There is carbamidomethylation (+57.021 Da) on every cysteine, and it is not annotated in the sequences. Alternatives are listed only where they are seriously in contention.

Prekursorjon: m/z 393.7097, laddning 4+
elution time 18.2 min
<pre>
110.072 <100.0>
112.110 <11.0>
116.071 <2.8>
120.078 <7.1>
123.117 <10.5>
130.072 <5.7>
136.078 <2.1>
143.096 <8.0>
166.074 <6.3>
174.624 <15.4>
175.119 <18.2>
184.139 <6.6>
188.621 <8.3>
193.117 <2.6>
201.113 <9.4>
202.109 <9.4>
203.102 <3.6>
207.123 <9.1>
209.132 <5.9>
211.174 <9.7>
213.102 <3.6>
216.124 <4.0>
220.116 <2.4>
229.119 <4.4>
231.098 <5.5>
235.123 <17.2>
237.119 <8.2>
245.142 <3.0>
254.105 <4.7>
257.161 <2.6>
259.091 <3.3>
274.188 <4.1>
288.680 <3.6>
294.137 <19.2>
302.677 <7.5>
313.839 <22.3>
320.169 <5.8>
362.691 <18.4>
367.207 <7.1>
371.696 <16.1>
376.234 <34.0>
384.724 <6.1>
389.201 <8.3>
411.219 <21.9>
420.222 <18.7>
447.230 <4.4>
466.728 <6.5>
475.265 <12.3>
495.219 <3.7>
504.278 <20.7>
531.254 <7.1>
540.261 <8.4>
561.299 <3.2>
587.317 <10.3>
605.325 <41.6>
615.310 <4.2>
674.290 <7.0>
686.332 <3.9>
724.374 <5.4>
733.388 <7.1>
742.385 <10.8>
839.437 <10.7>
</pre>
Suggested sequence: [+26.0157]-LVHVEEPHTETVR
Probability correct: 85%
Mods: an acetaldehyde adduct on the N-terminus
Monoisotopic mass: 1570.8104 Da
Precursor error: -0.4 ppm
Matched intensity: 59%
Source protein: Alpha-2-macroglobulin (A2M, P01023)
Species: Homo sapiens
Precursor neutral mass: 1570.810 Da
Identified fragments:
- 175.119: y1+
- 274.188: y2+
- 504.278: y4+
- 605.325: y5+
- 742.385: y6+
- 371.696: y6++
- 839.437: y7+
- 420.222: y7++
- 376.234: b3+
- 188.621: b3++
- 302.677: b5++
- 733.388: b6+
- 257.161: y2-NH3+
- 587.317: y5-H2O+
- 724.374: y6-H2O+
- 362.691: y6-H2O++
- 411.219: y7-H2O++
- 540.261: y9-H2O++
- 112.110: a1+
- 203.102: TE-CO internal
- 229.119: VE internal
- 231.098: TE internal
- 259.091: EE internal
- 495.219: HVEE internal
- 110.072: immonium H

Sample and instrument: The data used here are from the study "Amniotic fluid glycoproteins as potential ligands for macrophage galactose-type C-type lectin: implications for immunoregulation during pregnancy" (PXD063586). organism=Homo sapiens. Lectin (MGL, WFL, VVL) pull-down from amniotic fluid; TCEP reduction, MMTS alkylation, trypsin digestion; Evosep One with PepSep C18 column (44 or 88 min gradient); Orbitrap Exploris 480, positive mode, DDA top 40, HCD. Sample conditions: material: amniotic fluid. Proteolysis: trypsin. Instrument = Orbitrap Exploris 480.